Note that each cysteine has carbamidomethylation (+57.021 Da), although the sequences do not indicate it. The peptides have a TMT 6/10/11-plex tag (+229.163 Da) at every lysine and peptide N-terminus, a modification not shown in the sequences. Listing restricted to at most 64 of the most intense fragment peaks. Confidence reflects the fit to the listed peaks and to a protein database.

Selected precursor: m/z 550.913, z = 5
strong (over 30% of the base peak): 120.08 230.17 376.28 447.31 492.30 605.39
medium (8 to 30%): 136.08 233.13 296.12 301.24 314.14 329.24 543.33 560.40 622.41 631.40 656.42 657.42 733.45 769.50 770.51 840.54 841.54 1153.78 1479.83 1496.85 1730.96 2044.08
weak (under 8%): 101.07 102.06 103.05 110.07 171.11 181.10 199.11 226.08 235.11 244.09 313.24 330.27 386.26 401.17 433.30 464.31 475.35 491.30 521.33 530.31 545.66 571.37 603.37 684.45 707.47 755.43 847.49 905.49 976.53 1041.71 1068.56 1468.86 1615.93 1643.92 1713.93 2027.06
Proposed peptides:
1. VYLQNEYKFSPTDFLAK (99%)
Modified residues: only the fixed ones
Explained intensity: 76%
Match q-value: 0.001
Organism: Homo sapiens
Order not shown by the fragments: Y7-K8, P11-D13
Fragment ions:
101.07,immonium Q
102.06,immonium E
120.08,immonium F
136.08,immonium Y
171.11,internal PT-CO
181.10,internal PT-H2O
199.11,internal PT
226.08,internal NE-H2O
230.17,tag ion
235.11,internal FS
244.09,internal NE
296.12,internal PTD-H2O
301.24,a1
314.14,internal PTD
329.24,b1
376.28,y1
401.17,internal SPTD
447.31,y2
464.31,a2
492.30,b2
521.33,internal YK
560.40,y3
605.39,b3
707.47,y4
733.45,b4
755.43,internal YKFS
847.49,b5
905.49,b11-H2O 2+
976.53,b6
1468.86,a8
1479.83,b8-NH3
1496.85,b8
1615.93,a9
1643.92,b9
1713.93,b10-NH3
1730.96,b10
2027.06,b13-NH3
2044.08,b13

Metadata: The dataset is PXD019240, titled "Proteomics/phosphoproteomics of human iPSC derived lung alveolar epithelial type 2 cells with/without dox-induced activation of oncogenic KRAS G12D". Species sampled: Homo sapiens. Digestion enzyme: trypsin. Instrument = Q Exactive HF-X. Fragments with a clear isotope pattern were recalculated as singly charged ions.